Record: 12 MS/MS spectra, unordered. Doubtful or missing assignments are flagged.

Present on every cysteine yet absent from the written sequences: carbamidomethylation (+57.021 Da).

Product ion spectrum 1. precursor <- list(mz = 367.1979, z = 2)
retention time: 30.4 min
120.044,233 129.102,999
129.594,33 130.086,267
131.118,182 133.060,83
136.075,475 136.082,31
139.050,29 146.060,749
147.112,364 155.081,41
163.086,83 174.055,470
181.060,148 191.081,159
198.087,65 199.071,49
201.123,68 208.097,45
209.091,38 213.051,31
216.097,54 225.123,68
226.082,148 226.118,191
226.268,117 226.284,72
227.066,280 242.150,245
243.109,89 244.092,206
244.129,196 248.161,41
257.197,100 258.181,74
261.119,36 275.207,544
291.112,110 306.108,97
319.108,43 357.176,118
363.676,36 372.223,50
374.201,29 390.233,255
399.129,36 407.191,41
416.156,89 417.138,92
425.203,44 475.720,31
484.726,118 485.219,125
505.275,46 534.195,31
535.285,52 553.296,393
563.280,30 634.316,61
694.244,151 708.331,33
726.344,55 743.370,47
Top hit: none found

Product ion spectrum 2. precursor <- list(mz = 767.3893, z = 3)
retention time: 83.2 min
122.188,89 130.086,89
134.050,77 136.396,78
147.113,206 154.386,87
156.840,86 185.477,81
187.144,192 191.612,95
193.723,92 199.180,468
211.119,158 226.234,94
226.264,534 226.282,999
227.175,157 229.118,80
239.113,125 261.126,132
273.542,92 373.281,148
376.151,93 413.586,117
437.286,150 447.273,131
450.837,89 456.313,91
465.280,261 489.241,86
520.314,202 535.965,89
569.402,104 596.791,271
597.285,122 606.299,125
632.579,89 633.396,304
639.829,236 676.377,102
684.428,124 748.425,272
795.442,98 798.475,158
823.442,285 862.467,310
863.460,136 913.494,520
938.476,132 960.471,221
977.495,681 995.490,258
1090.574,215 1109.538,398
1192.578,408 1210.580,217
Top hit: none found

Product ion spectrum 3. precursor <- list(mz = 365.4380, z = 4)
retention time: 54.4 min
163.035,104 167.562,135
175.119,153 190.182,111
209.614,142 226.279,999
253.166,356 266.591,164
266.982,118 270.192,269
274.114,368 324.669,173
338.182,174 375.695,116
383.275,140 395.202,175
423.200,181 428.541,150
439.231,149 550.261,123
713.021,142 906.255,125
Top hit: no peptide assigned

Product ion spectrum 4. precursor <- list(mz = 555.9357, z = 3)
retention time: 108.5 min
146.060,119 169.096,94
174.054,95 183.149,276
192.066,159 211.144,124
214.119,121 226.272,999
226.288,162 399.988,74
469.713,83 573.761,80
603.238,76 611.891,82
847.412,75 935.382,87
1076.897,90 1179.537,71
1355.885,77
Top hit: no reliable match

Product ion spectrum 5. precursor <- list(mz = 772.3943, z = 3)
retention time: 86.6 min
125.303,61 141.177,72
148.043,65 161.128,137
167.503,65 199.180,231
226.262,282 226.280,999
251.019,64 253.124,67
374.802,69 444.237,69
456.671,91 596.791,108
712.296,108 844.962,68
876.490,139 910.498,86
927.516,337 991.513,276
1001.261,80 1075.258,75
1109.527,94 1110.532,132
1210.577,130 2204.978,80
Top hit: no peptide assigned

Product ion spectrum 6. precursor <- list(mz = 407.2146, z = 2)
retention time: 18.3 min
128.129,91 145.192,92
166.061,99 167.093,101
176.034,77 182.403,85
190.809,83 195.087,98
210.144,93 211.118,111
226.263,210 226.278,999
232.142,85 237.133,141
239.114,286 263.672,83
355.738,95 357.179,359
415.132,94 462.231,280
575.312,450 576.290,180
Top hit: THLTEGR - weak, 60%
Ions assigned:
128.129,91(unknown) 145.192,92(unknown)
166.061,99(unknown) 167.093,101(unknown)
176.034,77(unknown) 182.403,85(unknown)
190.809,83(unknown) 195.087,98(unknown)
210.144,93(unknown) 211.118,111(a2)
226.263,210(unknown) 226.278,999(unknown)
232.142,85(y2) 237.133,141(unknown)
239.114,286(b2) 263.672,83(unknown)
355.738,95(unknown) 357.179,359(unknown)
415.132,94(unknown) 462.231,280(y4)
575.312,450(y5) 576.290,180(unknown)

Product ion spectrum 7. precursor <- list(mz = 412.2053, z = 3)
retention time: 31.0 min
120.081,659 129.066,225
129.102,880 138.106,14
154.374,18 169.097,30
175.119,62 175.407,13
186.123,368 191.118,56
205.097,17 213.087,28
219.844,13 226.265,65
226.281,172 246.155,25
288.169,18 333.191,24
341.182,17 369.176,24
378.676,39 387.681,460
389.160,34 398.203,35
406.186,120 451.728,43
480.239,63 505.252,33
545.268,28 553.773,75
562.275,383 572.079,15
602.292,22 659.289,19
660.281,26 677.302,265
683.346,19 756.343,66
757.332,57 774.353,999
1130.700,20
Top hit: no peptide assigned

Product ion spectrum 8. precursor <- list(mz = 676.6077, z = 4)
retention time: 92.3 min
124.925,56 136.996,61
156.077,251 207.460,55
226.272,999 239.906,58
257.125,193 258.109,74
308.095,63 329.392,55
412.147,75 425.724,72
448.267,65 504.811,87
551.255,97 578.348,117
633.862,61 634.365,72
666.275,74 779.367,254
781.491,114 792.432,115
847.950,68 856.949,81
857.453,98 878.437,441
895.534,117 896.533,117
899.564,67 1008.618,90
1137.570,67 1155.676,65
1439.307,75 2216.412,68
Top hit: no confident match

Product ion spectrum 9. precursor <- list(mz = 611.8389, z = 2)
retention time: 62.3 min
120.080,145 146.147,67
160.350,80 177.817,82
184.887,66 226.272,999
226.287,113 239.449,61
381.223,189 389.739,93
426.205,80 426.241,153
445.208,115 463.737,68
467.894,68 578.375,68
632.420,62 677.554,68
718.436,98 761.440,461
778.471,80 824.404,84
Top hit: no confident match

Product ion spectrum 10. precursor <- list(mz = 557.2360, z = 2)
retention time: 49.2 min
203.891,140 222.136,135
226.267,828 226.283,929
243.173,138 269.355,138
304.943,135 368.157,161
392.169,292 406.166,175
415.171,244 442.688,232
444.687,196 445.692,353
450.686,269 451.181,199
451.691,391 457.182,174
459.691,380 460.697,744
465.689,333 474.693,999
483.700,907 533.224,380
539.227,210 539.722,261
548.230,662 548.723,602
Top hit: unassigned

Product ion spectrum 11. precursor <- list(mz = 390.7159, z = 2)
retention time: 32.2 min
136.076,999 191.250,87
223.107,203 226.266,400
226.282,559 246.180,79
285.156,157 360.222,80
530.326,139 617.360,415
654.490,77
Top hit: YSGINVK - strong, 90%
Formula: C35H57N9O11; Error: -0.6 ppm; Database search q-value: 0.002; Source protein: T-complex protein 1 subunit delta (CHLRE_05g234639v5, A0A2K3DSK9); Species: Chlamydomonas reinhardtii
Ions assigned:
136.076,999(Imm-Y) 191.250,87(unknown)
223.107,203(a2) 226.266,400(unknown)
226.282,559(unknown) 246.180,79(y2)
285.156,157(internal GIN) 360.222,80(y3)
530.326,139(y5) 617.360,415(y6)
654.490,77(unknown)

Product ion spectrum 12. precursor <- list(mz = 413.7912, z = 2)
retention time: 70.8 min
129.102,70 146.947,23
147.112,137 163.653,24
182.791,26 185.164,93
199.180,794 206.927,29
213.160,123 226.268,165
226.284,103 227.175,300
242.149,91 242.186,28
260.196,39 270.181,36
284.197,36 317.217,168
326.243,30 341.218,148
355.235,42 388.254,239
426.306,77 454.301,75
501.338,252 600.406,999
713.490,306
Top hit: IIVLAGLK - very strong, 98%
Formula: C40H75N9O9; Error: -1.1 ppm; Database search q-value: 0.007; Source protein: Eukaryotic translation initiation factor 3 subunit B (CHLRE_03g190100v5, A8IRV6); Species: Chlamydomonas reinhardtii
Ions assigned:
129.102,70(y1-H2O) 146.947,23(unknown)
147.112,137(y1) 163.653,24(unknown)
182.791,26(unknown) 185.164,93(internal IV-CO)
199.180,794(a2) 206.927,29(unknown)
213.160,123(internal IV) 226.268,165(unknown)
226.284,103(unknown) 227.175,300(b2)
242.149,91(internal LAG) 242.186,28(y2-H2O)
260.196,39(y2) 270.181,36(unknown)
284.197,36(internal VLA) 317.217,168(y3)
326.243,30(b3) 341.218,148(internal VLAG)
355.235,42(internal LAGL) 388.254,239(y4)
426.306,77(unknown) 454.301,75(unknown)
501.338,252(y5) 600.406,999(y6)
713.490,306(y7)

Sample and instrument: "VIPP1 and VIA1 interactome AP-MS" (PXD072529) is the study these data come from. Species in the dataset: Synechocystis sp. PCC 6803 and Chlamydomonas reinhardtii. The study identifies interaction partners of the chloroplast protein VIA1 and the thylakoid remodelling factor VIPP1, using FLAG and anti-VIPP1 co-immunoprecipitation with mass spectrometry in Chlamydomonas reinhardtii under standard and high light, in wild type and via1 backgrounds, with bead-only or untagged controls. A FLAG IP of a tagged VIA1 ortholog in Synechocystis sp. PCC 6803 tests conservation. Sample conditions: extract: co-immunoprecipitation eluate, in-gel trypsin digest. The proteins were cleaved with trypsin. Fragmentation technique: HCD.